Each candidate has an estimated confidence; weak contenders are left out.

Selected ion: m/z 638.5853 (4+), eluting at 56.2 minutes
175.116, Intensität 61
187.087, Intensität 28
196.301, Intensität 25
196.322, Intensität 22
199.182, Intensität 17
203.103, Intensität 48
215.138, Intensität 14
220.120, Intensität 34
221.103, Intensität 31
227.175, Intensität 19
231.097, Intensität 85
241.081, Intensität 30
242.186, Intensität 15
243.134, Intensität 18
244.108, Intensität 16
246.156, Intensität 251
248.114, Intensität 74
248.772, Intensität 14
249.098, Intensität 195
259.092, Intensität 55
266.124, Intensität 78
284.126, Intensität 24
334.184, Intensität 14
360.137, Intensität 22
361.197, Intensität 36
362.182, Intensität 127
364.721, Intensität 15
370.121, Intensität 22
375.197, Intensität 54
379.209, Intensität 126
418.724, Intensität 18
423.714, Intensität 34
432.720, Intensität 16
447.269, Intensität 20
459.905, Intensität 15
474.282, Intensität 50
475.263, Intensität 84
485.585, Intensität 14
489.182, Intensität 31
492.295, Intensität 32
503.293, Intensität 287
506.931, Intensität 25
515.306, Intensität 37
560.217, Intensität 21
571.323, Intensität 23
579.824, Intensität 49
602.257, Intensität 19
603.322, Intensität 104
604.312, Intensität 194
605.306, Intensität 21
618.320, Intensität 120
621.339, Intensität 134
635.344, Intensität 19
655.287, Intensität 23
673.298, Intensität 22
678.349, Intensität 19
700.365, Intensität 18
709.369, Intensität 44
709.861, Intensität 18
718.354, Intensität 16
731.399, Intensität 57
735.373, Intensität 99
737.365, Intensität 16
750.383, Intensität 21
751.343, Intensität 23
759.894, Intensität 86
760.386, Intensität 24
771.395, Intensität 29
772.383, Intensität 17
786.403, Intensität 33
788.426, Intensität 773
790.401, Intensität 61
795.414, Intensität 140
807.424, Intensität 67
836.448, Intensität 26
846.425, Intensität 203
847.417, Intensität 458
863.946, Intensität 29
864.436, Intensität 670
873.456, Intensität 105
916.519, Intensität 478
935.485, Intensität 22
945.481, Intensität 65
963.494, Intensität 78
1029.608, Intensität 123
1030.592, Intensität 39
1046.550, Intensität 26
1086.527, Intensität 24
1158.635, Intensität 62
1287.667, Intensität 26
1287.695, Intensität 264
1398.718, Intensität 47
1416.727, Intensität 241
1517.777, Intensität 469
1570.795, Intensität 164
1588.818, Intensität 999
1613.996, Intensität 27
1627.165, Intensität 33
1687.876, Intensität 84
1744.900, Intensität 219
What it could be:
  QHILEWGVATEEELKGLDKEAR: firm
Bond coverage: 20 of 21; Protein match: Pyruvate dehydrogenase E1 component subunit alpha, mitochondrial (SMACR_05316, A0A8S8ZWJ1); Organism: Sordaria macrospora; Neutral mass: 2550.312 Da; Order not shown by the fragments: Q1-H2
Fragment ions: 175.12 y1+ | 199.18 internal IL-CO | 203.10 internal TE-CO | 215.14 internal LE-CO | 227.18 internal IL | 231.10 internal TE | 241.08 internal EE-H2O | 242.19 internal LK | 243.13 internal LE | 244.11 internal WG | 246.16 y2+ | 248.11 b2-H2O+ | 249.10 b2-NH3+ | 259.09 internal EE | 266.12 b2+ | 360.14 internal TEE | 361.20 b3-H2O+ | 362.18 b3-NH3+ | 375.20 y3+ | 379.21 b3+ | 423.71 b7-H2O++ | 432.72 b7++ | 474.28 b4-H2O+ | 475.26 b4-NH3+ | 489.18 internal TEEE | 492.30 b4+ | 503.29 y4+ | 515.31 y9++ | 571.32 y10-NH3++ | 579.82 y10++ | 603.32 b5-H2O+ | 604.31 b5-NH3+ | 618.32 y5+ | 621.34 b5+ | 635.34 y11-H2O++ | 700.37 y12-NH3++ | 731.40 y6+ | 750.38 y13-H2O++ | 771.40 y7-NH3+ | 786.40 y14-NH3++ | 788.43 y7+ | 807.42 b6+ | 846.43 b7-H2O+ | 847.42 b7-NH3+ | 863.95 y16-H2O++ | 864.44 b7+ | 873.46 b15-H2O++ | 916.52 y8+ | 945.48 b8-H2O+ | 963.49 b8+ | 1029.61 y9+ | 1158.64 y10+ | 1287.70 y11+ | 1398.72 y12-H2O+ | 1416.73 y12+ | 1517.78 y13+ | 1570.80 y14-H2O+ | 1588.82 y14+ | 1687.88 y15+ | 1744.90 y16+

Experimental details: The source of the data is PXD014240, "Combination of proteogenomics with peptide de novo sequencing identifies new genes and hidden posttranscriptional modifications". Sample organism: Sordaria macrospora. The digestion used trypsin.